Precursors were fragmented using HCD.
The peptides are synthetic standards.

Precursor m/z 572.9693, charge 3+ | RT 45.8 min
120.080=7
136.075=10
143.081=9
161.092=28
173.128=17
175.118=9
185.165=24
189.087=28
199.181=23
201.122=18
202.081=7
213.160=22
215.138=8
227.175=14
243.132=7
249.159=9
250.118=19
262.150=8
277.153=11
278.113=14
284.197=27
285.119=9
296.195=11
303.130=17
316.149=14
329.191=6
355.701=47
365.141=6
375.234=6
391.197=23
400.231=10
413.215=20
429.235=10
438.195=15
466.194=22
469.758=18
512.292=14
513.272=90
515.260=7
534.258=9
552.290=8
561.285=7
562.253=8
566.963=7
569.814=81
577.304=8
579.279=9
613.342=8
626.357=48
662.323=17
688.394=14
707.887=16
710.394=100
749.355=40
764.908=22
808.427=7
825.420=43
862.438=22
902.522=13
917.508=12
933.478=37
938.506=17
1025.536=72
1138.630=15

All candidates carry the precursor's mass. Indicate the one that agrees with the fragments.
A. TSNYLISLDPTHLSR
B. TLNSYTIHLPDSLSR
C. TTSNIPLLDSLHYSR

The answer is A. Per candidate, the matched b and y ions number 23 for A, 9 for B and 4 for C.

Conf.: 99%
Ion assignments: 175.118 = y1; 262.150 = y2; 375.234 = y3; 512.292 = y4; 613.342 = y5; 710.394 = y6; 355.701 = y6^2+; 825.420 = y7; 413.215 = y7^2+; 938.506 = y8; 469.758 = y8^2+; 1025.536 = y9; 513.272 = y9^2+; 1138.630 = y10; 569.814 = y10^2+; 626.357 = y11^2+; 707.887 = y12^2+; 764.908 = y13^2+; 808.427 = y14^2+; 189.087 = b2; 303.130 = b3; 466.194 = b4; 579.279 = b5; 285.119 = b3-18; 562.253 = b5-17; 161.092 = a2; 438.195 = a4; 566.963 = prec-18^3+; 173.128 = int(IS-28); 199.181 = int(LI-28); 201.122 = int(IS); 202.081 = int(SN); 227.175 = int(LI); 249.159 = int(YL-28); 250.118 = int(NY-28); 277.153 = int(YL); 278.113 = int(NY); 316.149 = int(SLD); 391.197 = int(NYL); 429.235 = int(ISLD); 136.075 = imm. Y